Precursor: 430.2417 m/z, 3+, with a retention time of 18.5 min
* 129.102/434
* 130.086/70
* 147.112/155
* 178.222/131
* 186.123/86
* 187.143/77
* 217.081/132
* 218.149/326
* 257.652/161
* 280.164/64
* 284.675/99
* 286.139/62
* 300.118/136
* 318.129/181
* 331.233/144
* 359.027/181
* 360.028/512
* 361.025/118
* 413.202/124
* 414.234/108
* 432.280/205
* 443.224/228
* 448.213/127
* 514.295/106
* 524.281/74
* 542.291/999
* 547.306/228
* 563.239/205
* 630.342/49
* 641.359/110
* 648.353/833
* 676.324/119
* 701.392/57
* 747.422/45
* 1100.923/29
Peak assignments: 129.102 = y1-H2O, 130.086 = y1-NH3, 147.112 = y1, 186.123 = int. GK, 217.081 = int. TD, 218.149 = y2, 286.139 = int. ADV, 300.118 = int. TDT-H2O, 318.129 = int. TDT, 331.233 = y3, 414.234 = int. KADV, 432.280 = y4, 443.224 = b5, 514.295 = a6, 524.281 = b6-H2O, 542.291 = b6, 547.306 = y5, 630.342 = y6-H2O, 641.359 = b7, 648.353 = y6, 747.422 = y7
Putative peptide: AGKADVVTDTIAK (confidence 99%)
Mods: none
Calculated mass: 1287.7034 Da
Precursor mass error: -0.1 ppm
Matched intensity: 70%
Cleavages seen: 8 of 12
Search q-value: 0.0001
Source protein: FAD-containing monooxygenase EthA (ethA, A0R665)
Protein positions: 307-319
Protein's organism: Mycolicibacterium smegmatis
Neutral mass: 1287.703 Da
Order not shown by the fragments: A1-D5

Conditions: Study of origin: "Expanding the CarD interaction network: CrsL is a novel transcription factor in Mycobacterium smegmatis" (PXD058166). Sample origin: Mycolicibacterium smegmatis. Recorded for this sample: material: cells; genotype: ApeB-FLAG; treatment: anhydrotetracycline induction; dose: 10 ng/mL anhydrotetracycline; time: stationary phase (24 h); medium: Middlebrook 7H9 with 0.2% glycerol and 0.05% Tween 80; extract: anti-FLAG immunoprecipitation eluate. Proteins were cut into peptides with trypsin. The mass spectrometer used was Orbitrap Fusion Lumos, with HCD as the fragmentation method.